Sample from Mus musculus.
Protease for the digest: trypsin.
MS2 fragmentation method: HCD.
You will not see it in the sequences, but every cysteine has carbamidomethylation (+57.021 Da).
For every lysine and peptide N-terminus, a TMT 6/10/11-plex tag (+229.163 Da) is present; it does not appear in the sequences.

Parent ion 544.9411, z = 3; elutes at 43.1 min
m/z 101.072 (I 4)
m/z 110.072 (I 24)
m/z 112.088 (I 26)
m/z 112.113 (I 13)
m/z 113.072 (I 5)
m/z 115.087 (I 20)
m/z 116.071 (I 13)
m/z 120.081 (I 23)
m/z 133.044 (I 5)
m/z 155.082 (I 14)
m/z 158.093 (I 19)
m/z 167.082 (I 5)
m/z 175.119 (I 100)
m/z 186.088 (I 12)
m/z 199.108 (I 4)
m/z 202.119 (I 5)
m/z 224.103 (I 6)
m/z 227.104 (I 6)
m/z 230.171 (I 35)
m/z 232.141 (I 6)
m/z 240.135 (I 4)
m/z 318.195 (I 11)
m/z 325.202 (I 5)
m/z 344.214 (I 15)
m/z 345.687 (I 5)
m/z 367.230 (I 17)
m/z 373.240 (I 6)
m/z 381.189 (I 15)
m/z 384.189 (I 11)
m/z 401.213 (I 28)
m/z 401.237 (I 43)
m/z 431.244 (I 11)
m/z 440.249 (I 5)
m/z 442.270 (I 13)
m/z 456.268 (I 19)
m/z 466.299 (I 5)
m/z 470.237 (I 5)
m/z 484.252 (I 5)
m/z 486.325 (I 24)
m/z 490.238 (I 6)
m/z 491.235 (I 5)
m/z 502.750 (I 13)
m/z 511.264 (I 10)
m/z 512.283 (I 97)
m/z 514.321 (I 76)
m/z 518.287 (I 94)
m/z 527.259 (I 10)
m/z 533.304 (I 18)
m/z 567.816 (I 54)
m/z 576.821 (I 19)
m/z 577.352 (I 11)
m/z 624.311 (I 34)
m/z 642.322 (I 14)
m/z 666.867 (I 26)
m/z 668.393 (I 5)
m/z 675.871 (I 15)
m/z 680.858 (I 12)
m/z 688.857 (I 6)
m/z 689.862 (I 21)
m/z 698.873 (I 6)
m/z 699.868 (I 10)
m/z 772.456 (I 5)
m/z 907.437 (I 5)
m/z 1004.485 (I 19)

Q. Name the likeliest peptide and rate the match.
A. {"NGLPGSRPGS[Phospho]PER": 0.98}

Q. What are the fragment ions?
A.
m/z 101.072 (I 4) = ?
m/z 110.072 (I 24) = ?
m/z 112.088 (I 26) = immonium R-NH3
m/z 112.113 (I 13) = ?
m/z 113.072 (I 5) = ?
m/z 115.087 (I 20) = ?
m/z 116.071 (I 13) = ?
m/z 120.081 (I 23) = ?
m/z 133.044 (I 5) = ?
m/z 155.082 (I 14) = internal PG
m/z 158.093 (I 19) = y1-NH3
m/z 167.082 (I 5) = ?
m/z 175.119 (I 100) = y1
m/z 186.088 (I 12) = ?
m/z 199.108 (I 4) = internal PE-CO
m/z 202.119 (I 5) = ?
m/z 224.103 (I 6) = ?
m/z 227.104 (I 6) = internal PE
m/z 230.171 (I 35) = whole tag
m/z 232.141 (I 6) = ?
m/z 240.135 (I 4) = ?
m/z 318.195 (I 11) = ?
m/z 325.202 (I 5) = ?
m/z 344.214 (I 15) = b1
m/z 345.687 (I 5) = ?
m/z 367.230 (I 17) = ?
m/z 373.240 (I 6) = a2
m/z 381.189 (I 15) = ?
m/z 384.189 (I 11) = y3-NH3
m/z 401.213 (I 28) = y3
m/z 401.237 (I 43) = b2
m/z 431.244 (I 11) = ?
m/z 440.249 (I 5) = ?
m/z 442.270 (I 13) = ?
m/z 456.268 (I 19) = b7^2
m/z 466.299 (I 5) = ?
m/z 470.237 (I 5) = y4-H3PO4
m/z 484.252 (I 5) = ?
m/z 486.325 (I 24) = a3
m/z 490.238 (I 6) = ?
m/z 491.235 (I 5) = ?
m/z 502.750 (I 13) = ?
m/z 511.264 (I 10) = y10-H3PO4^2
m/z 512.283 (I 97) = p-H3PO4^3
m/z 514.321 (I 76) = b3
m/z 518.287 (I 94) = ?
m/z 527.259 (I 10) = y5-H3PO4
m/z 533.304 (I 18) = b9^2
m/z 567.816 (I 54) = b10-H3PO4^2
m/z 576.821 (I 19) = ?
m/z 577.352 (I 11) = ?
m/z 624.311 (I 34) = y6-H3PO4
m/z 642.322 (I 14) = ?
m/z 666.867 (I 26) = ?
m/z 668.393 (I 5) = b5
m/z 675.871 (I 15) = ?
m/z 680.858 (I 12) = b12-H3PO4^2
m/z 688.857 (I 6) = ?
m/z 689.862 (I 21) = ?
m/z 698.873 (I 6) = ?
m/z 699.868 (I 10) = ?
m/z 772.456 (I 5) = ?
m/z 907.437 (I 5) = ?
m/z 1004.485 (I 19) = ?

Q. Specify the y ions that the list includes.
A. y1 and y3.